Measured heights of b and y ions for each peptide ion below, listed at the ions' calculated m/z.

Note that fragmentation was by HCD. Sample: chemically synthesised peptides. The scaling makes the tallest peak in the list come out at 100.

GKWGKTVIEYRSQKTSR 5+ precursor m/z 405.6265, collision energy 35
175.119 45.0 y1, 182.103 5.0 y3++,
186.124 60.6 b2, 215.116 0.6 b4++,
246.150 1.6 y4++, 262.151 62.8 y2,
279.163 0.7 b5++, 288.167 1.4 y7+++,
329.687 3.8 b6++, 342.521 12.8 y8+++,
353.696 1.8 y6++, 363.199 81.0 y3,
372.203 27.1 b3, 379.221 4.9 b7++,
385.535 2.5 y9+++, 423.230 14.4 y10+++,
429.224 12.3 b4, 431.746 6.5 y7++,
440.247 0.9 b11+++, 491.294 9.6 y4,
513.278 78.4 y8++, 557.319 7.4 b5,
577.799 100.0 y9++, 617.336 3.4 b16+++,
619.352 2.6 y5, 634.341 71.2 y10++,
658.367 2.4 b6, 683.875 14.4 y11++,
703.383 1.3 b12++, 706.384 6.7 y6,
734.399 13.0 y12++, 757.436 1.2 b7

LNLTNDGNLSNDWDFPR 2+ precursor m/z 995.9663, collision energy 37
175.119 23.9 y1, 228.134 93.3 b2,
272.172 47.1 y2, 341.218 10.8 b3,
419.240 100.0 y3, 442.266 3.2 b4,
534.267 12.6 y4, 720.346 63.3 y5,
728.357 1.1 b7, 835.373 12.5 y6,
842.400 1.1 b8, 949.416 16.0 y7,
955.484 1.1 b9, 1036.448 47.1 y8,
1149.532 19.0 y9, 1263.575 7.9 y10,
1320.597 31.6 y11, 1435.624 11.3 y12,
1549.667 12.2 y13, 1650.714 7.8 y14

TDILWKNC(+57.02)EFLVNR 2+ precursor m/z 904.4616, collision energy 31
175.119 9.7 y1, 217.082 18.9 b2,
289.162 17.0 y2, 330.166 99.9 b3,
388.230 14.5 y3, 443.250 41.3 b4,
501.314 10.6 y4, 516.253 5.7 b8++,
590.301 25.3 y9++, 629.329 18.3 b5,
648.383 17.5 y5, 683.340 35.5 y10++,
739.882 26.4 y11++, 777.425 9.4 y6,
796.424 36.6 y12++, 853.938 2.0 y13++,
871.467 4.6 b7, 937.456 26.9 y7,
1051.499 100.0 y8, 1179.594 84.1 y9,
1365.673 50.8 y10, 1478.757 9.4 y11

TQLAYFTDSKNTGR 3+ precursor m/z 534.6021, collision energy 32
175.119 3.9 y1, 230.114 100.0 b2,
232.140 3.9 y2, 288.167 1.3 y5++,
331.683 20.1 y6++, 333.188 6.0 y3,
343.198 13.3 b3, 389.196 6.7 y7++,
414.235 1.2 b4, 439.720 29.0 y8++,
447.231 28.3 y4, 513.254 66.0 y9++,
575.326 9.5 y5, 578.288 1.0 b10++,
594.786 80.9 y10++, 630.304 80.5 y11++,
635.309 1.0 b11++, 662.358 34.2 y6,
686.846 87.0 y12++, 750.876 1.8 y13++,
777.385 38.1 y7, 878.433 71.3 y8,
1025.501 44.8 y9, 1188.564 14.3 y10,
1259.601 2.7 y11

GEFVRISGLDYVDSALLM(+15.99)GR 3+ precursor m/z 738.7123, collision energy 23
175.119 2.1 y1, 187.071 4.0 b2,
232.140 17.2 y2, 246.634 0.4 y4++,
303.176 3.1 y5++, 334.140 3.0 b3,
338.694 0.8 y6++, 379.176 30.6 y3,
382.210 3.2 y7++, 433.208 0.6 b4,
439.724 1.8 y8++, 480.269 4.0 b9++,
489.258 5.2 y9++, 492.260 59.9 y4,
537.783 14.8 b10++, 570.790 3.9 y10++,
589.309 4.0 b5, 605.344 67.1 y5,
619.314 41.5 b11++, 668.848 26.3 b12++,
676.381 26.5 y6, 702.393 6.3 b6,
713.356 0.8 y13++, 726.362 17.4 b13++,
756.872 0.9 y14++, 763.413 33.4 y7,
769.878 13.1 b14++, 789.425 8.7 b7,
805.396 16.3 b15++, 813.414 0.9 y15++,
846.447 3.8 b8, 861.938 11.2 b16++,
878.440 100.0 y8, 891.464 1.7 y16++,
918.481 4.4 b17++, 959.531 14.9 b9,
977.508 16.6 y9, 991.998 3.1 b18++,
1014.533 2.6 y18++, 1074.558 29.1 b10,
1140.572 2.6 y10, 1237.621 27.2 b11,
1255.599 1.7 y11, 1336.690 4.8 b12,
1451.717 1.7 b13, 1609.786 0.6 b15

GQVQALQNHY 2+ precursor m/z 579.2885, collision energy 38
182.081 1.5 y1, 186.087 100.0 b2,
285.156 11.2 b3, 319.140 38.1 y2,
337.666 0.9 y5++, 413.214 0.5 b4,
433.183 20.7 y3, 484.251 1.1 b5,
561.242 8.2 y4, 674.326 15.3 y5,
745.363 18.8 y6, 873.421 3.6 y7,
972.490 5.7 y8

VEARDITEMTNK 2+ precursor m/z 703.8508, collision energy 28
147.113 68.0 y1, 261.156 36.8 y2,
493.244 22.0 y4, 589.795 100.0 y10++,
723.334 22.2 y6, 785.415 24.2 b7,
914.458 31.0 b8, 1045.498 41.7 b9,
1146.546 30.9 b10, 1260.589 48.0 b11